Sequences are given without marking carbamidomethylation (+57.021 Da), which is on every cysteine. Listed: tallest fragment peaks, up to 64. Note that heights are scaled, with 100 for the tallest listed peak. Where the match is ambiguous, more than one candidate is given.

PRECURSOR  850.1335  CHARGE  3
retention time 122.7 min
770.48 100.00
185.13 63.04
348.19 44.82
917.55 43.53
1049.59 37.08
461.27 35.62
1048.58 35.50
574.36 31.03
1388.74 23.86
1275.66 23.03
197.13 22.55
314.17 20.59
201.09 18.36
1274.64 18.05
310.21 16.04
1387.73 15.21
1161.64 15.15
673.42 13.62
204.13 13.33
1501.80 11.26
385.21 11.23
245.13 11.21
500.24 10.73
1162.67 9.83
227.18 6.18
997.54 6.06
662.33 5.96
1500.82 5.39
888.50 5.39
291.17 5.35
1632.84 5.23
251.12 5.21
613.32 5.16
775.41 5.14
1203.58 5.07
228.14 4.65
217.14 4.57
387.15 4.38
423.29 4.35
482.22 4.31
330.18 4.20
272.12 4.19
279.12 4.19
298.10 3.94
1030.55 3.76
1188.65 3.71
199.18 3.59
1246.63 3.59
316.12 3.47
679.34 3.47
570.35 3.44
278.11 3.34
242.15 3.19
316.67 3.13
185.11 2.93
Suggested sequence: LAEADLIDRYNLLMFPVLLGSGK
Certainty: confident
Modified residues: none
Monoisotopic mass: 2547.3771 Da
Precursor mass error: +0.6 ppm
Matched intensity: 82%
Cleavages seen: 17 of 22
Measured neutral mass: 2547.379 Da
Stretches of unproven order: L1-A2, I7-R9, Y10-N11, G22-K23
Fragment annotation: {"204.13": "y2", "291.17": "y3", "348.19": "y4", "461.27": "y5", "574.36": "y6", "673.42": "y7", "770.48": "y8", "917.55": "y9", "1048.58": "y10", "185.13": "b2", "314.17": "b3", "385.21": "b4", "500.24": "b5", "613.32": "b6", "997.54": "b9", "1274.64": "b11", "1387.73": "b12", "1500.82": "b13", "330.18": "y4-18", "482.22": "b5-18", "197.13": "internal PV", "199.18": "internal LI-28", "201.09": "internal AE", "217.14": "internal LM-28", "227.18": "internal LI", "228.14": "internal NL", "245.13": "internal LM", "251.12": "internal MF-28", "272.12": "internal AEA", "278.11": "internal YN", "279.12": "internal MF", "298.10": "internal EAD-18", "310.21": "internal PVL", "316.12": "internal EAD", "387.15": "internal AEAD", "423.29": "internal PVLL", "1049.59": "y10 iso1"}

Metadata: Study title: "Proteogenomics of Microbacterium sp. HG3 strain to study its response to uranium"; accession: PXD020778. Sample source (organism): Microbacterium sp. Sample conditions: strain: HG3. enzyme=trypsin. MS used: Q Exactive HF.